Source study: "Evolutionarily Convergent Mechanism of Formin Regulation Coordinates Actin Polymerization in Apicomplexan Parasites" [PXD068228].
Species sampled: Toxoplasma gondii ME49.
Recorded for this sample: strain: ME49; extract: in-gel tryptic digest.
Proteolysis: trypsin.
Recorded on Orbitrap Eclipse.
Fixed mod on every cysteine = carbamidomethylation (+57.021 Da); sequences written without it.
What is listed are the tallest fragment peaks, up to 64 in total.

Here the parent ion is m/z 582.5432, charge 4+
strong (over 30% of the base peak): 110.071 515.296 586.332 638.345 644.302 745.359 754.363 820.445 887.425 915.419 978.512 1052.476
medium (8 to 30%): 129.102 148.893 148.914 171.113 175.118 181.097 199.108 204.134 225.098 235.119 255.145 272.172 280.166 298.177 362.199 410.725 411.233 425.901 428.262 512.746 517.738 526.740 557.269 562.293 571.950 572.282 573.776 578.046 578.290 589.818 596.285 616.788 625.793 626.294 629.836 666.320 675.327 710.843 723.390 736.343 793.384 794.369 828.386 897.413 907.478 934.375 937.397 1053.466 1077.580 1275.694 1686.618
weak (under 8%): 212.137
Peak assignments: y1 +R at 175.118, y2 +P at 272.172, y4 +GV at 428.262, y5 +S at 515.296, y6 +A at 586.332, y7 +H at 723.390, y7++ at 362.199, y8 +P at 820.445, y8++ at 410.725, y9 +S at 907.478, y10 +A at 978.512, y11 +V at 1077.580, y12++ +T at 589.818, y13 +P at 1275.694, y13++ at 638.345, y13+++ at 425.901, b5 at 557.269, b6 +S at 644.302, b8 +PS at 828.386, b9 +S at 915.419, b10 +H at 1052.476, b10++ at 526.740, b12++ +PT at 625.793, b13++ +V at 675.327, b14++ +A at 710.843, b15++ +S at 754.363, y2-NH3 at 255.145, y4-NH3 at 411.233, y13-NH3++ at 629.836, b6-H2O at 626.294, b9-H2O at 897.413, b10-H2O++ at 517.738, b12-H2O++ at 616.788, b13-H2O++ at 666.320, b15-H2O++ at 745.359, b16-NH3++ at 794.369, a9 at 887.425, parent-H2O++++ at 578.046, parent-NH3++++ at 578.290, internal VA at 171.113, internal PT-H2O at 181.097, internal PT at 199.108, internal SH at 225.098, internal HP at 235.119, internal PTV-H2O at 280.166, internal PTV at 298.177, immonium H at 110.071
Interpretation: REEAASPSSHPTVASPHASGVPR
Confidence in the match: 0.99
Mods: none; Formula: C97H155N33O34; Error: +1.0 ppm; Explained intensity: 86%; Observed mass: 2326.144 Da; Residues the ladder does not order: R1-A5, P7-S8, G20-V21